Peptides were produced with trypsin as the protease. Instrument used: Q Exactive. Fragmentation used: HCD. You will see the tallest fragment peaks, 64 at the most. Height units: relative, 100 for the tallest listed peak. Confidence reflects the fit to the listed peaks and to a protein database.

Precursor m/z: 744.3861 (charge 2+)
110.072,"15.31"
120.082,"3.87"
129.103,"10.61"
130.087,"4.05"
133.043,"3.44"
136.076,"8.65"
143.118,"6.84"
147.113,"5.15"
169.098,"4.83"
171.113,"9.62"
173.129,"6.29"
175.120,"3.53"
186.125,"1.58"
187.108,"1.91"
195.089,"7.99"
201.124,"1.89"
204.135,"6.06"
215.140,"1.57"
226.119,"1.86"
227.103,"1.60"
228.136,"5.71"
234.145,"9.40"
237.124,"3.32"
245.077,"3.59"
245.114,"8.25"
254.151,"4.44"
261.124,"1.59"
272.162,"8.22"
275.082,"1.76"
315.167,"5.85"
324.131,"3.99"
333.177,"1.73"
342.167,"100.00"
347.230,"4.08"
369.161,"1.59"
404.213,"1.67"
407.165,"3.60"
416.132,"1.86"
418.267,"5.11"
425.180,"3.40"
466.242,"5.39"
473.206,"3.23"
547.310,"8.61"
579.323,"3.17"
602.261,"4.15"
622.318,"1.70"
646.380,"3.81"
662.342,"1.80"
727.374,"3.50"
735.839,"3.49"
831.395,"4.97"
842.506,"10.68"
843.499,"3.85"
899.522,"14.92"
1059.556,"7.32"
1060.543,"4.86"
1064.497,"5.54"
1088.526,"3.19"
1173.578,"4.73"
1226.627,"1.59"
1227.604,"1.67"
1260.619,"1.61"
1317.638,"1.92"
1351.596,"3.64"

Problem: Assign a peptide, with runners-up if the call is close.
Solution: VAGSNC(cam)GPVVEALSK
Estimated probability: 0.99
Runners-up: none found

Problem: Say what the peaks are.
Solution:
y1-H2O	129.103
y1-NH3	130.087
Imm-C(cam)	133.043
a2	143.118
y1	147.113
b2	171.113
b3	228.136
y2	234.145
GPV internal	254.151
ALS internal	272.162
b4	315.167
y3	347.230
y4	418.267
y5	547.310
y6	646.380
y8	842.506
y9	899.522
y10	1059.556
y12	1260.619
y13	1317.638

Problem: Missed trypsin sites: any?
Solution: Missed cleavages: none.

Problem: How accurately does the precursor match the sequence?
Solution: Referenced to the computed m/z of 744.3798, the error is +8.5 ppm.

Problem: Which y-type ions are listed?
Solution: y1, y2, y3, y4, y5, y6, y8, y9, y10, y12 and y13.